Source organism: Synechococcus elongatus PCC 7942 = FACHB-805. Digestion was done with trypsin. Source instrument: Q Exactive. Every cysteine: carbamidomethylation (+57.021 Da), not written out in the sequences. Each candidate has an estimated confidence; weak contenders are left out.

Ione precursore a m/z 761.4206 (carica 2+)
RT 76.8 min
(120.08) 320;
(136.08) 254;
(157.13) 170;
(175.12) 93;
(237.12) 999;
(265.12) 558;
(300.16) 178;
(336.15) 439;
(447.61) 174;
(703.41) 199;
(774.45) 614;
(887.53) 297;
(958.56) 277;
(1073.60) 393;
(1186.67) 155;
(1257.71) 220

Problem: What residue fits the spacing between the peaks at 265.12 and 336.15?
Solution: The gap amounts to 71.03; the matching residue is alanine (A) at residue mass 71.04.

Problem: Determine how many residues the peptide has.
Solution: It has 15 residues.

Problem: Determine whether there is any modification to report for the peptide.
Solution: No modification to report.

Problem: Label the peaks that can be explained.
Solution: 136.08 [immonium Y]; 175.12 [y1+]; 237.12 [a2+]; 265.12 [b2+]; 300.16 [ALD internal]; 336.15 [b3+]; 703.41 [y7+]; 774.45 [y8+]; 887.53 [y9+]; 958.56 [y10+]; 1073.60 [y11+]; 1186.67 [y12+]; 1257.71 [y13+]

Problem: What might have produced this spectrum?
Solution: TYALDAIASILASGR (99%)

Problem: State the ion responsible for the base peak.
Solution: Peak at m/z 237.12, assigned a2+: the first 2 residues (TY), charge 1+, minus CO.

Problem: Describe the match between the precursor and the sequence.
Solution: Against the calculated m/z of 761.4172, the error is +4.5 ppm.